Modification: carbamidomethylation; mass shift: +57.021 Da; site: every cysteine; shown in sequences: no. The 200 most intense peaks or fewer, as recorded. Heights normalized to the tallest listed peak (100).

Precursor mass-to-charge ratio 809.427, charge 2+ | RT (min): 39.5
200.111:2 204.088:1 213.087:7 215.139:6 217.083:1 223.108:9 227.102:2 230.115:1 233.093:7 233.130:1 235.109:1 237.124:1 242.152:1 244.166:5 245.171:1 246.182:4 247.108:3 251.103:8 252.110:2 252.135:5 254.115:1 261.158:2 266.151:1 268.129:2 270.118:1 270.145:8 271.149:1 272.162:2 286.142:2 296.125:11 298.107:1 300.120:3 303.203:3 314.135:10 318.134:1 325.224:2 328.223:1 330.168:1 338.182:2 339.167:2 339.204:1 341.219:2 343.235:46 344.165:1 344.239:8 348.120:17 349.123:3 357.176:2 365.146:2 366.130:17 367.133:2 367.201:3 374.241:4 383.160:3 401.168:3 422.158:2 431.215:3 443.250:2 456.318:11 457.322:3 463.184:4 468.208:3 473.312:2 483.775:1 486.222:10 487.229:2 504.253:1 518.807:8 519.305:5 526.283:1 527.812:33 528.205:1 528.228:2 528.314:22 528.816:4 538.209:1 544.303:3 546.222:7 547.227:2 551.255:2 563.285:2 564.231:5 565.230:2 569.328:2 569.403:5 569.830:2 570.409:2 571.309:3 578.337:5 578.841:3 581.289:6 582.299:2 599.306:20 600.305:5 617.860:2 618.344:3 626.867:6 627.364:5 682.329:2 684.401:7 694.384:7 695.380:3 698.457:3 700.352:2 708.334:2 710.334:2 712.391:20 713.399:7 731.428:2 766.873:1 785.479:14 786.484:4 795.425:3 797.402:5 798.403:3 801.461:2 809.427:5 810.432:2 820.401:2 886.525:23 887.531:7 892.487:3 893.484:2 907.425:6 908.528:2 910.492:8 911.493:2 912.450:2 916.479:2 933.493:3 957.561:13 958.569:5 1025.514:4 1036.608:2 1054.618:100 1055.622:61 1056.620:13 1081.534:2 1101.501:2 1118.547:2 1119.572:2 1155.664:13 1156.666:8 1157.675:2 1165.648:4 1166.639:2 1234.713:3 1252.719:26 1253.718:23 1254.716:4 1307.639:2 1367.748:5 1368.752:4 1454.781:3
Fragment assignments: 213.087 -> int(DP), 217.083 -> int(SE), 223.108 -> a_2, 233.093 -> b_2-H2O, 246.182 -> y_2, 251.103 -> b_2, 252.135 -> int(TPA-H2O), 270.145 -> int(TPA), 271.149 -> int(TPA) M+1, 296.125 -> int(DPT-H2O), 300.120 -> int(SDP), 314.135 -> int(DPT), 325.224 -> y_3-H2O, 330.168 -> int(SEL), 343.235 -> y_3, 344.239 -> y_3 M+1, 348.120 -> b_3-H2O, 349.123 -> b_3-H2O M+1, 357.176 -> int(PATS), 366.130 -> b_3, 367.133 -> b_3 M+1, 367.201 -> int(PTPA), 401.168 -> int(SDPT), 431.215 -> int(TSEL), 443.250 -> int(SELL), 456.318 -> y_4, 457.322 -> y_4 M+1, 463.184 -> b_4, 486.222 -> int(PATSE), 487.229 -> int(PATSE) M+1, 518.807 -> y_10-H2O++, 519.305 -> y_10-H2O++ M+1, 527.812 -> y_10++, 528.314 -> y_10++ M+1, 528.816 -> y_10++ M+2, 546.222 -> b_5-H2O, 547.227 -> b_5-H2O M+1, 564.231 -> b_5, 565.230 -> b_5 M+1, 569.328 -> y_11-H2O++, 569.403 -> y_5, 569.830 -> y_11-H2O++ M+1, 570.409 -> y_5 M+1, 578.337 -> y_11++, 578.841 -> y_11++ M+1, 599.306 -> int(PATSEL), 600.305 -> int(PATSEL) M+1, 617.860 -> y_12-H2O++, 618.344 -> y_12-NH3++, 626.867 -> y_12++, 627.364 -> y_12++ M+1, 785.479 -> y_7, 786.484 -> y_7 M+1, 809.427 -> p++, 886.525 -> y_8, 887.531 -> y_8 M+1, 957.561 -> y_9, 958.569 -> y_9 M+1, 1036.608 -> y_10-H2O, 1054.618 -> y_10, 1055.622 -> y_10 M+1, 1056.620 -> y_10 M+2, 1155.664 -> y_11, 1156.666 -> y_11 M+1, 1157.675 -> y_11 M+2, 1234.713 -> y_12-H2O, 1252.719 -> y_12, 1253.718 -> y_12 M+1, 1254.716 -> y_12 M+2, 1367.748 -> y_13, 1368.752 -> y_13 M+1, 1454.781 -> y_14
Peptide: YSDPTPATSELLPVK [very high, 99%]
Modifications: none
Calculated mass: 1616.8298 Da
Matched intensity: 76%
Bonds covered: 12 of 14
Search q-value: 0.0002
Protein: Carboxylic ester hydrolase (LOC113510281, A0A6J1WH11)
Taxon: Galleria mellonella
Residues whose order the peaks leave open: S9-E10, V14-K15

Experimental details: Organism: Galleria mellonella. The sample: material: saliva; time: larva; medium: beeswax. The peptides come from proteins digested with trypsin. The mass spectrometer was Q Exactive HF.